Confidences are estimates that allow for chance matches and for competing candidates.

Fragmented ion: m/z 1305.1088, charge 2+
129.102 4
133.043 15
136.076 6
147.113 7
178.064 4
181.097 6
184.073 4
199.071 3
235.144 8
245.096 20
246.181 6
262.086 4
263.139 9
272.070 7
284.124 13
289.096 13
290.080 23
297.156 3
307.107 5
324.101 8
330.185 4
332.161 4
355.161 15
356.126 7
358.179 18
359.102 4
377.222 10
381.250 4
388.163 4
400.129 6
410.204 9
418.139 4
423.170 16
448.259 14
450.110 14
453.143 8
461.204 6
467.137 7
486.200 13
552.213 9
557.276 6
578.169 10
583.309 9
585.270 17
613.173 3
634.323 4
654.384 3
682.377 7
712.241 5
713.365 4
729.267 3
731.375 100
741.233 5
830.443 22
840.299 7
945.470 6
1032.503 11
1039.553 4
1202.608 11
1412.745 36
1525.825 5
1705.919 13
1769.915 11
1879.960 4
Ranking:
1. VYC(+57.02)EC(+57.02)QPM(+15.99)LPLGLSDVPGEAMVK (99%)
Mods: carbamidomethylation on C3, carbamidomethylation on C5 and oxidation on M8
Formula: C112H181N27O36S4
Precursor mass error: -0.6 ppm
Bonds covered: 17 of 22
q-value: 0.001
Residues whose order the peaks leave open: V1-Y2, P7-M8, P10-L11, G12-L13, G18-E19
Assigned peaks: 129.102 (y1-H2O); 133.043 (immonium C(cam)); 136.076 (immonium Y); 147.113 (y1); 235.144 (a2); 245.096 (PM(+15.99) internal); 246.181 (y2); 262.086 (C(+57.02)E-CO internal); 263.139 (b2); 272.070 (C(+57.02)E-H2O internal); 284.124 (PGE internal); 289.096 (C(+57.02)Q internal); 290.080 (C(+57.02)E internal); 324.101 (YC(+57.02) internal); 355.161 (PGEA internal); 358.179 (PM(+15.99)L internal); 377.222 (y3); 381.250 (LPLG internal); 400.129 (EC(+57.02)Q-H2O internal); 418.139 (EC(+57.02)Q internal); 423.170 (b3); 448.259 (y4); 450.110 (C(+57.02)EC(+57.02) internal); 453.143 (YC(+57.02)E internal); 486.200 (PGEAM internal); 552.213 (b4); 578.169 (C(+57.02)EC(+57.02)Q internal); 583.309 (PLGLSD internal); 585.270 (PGEAMV internal); 613.173 (YC(+57.02)EC(+57.02) internal); 634.323 (y6); 712.241 (b5); 713.365 (y7-H2O); 731.375 (y7); 830.443 (y8); 840.299 (b6); 945.470 (y9); 1032.503 (y10); 1202.608 (y12); 1412.745 (y14); 1525.825 (y15); 1705.919 (y17-CH4SO); 1769.915 (y17); 1879.960 (y18-H2O)

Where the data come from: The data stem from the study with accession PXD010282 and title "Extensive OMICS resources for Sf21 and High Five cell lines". Species in the dataset: Spodoptera frugiperda and Trichoplusia ni. Conditions of this sample: strain: Sf21; material: cells; extract: tryptic peptides, high pH reversed-phase prefractionated; method: MaxQuant Andromeda peak list, HCD FTMS. Digested with trypsin. Peaks come from MaxQuant's processed lists, in which most multiply charged fragments are given as 1+.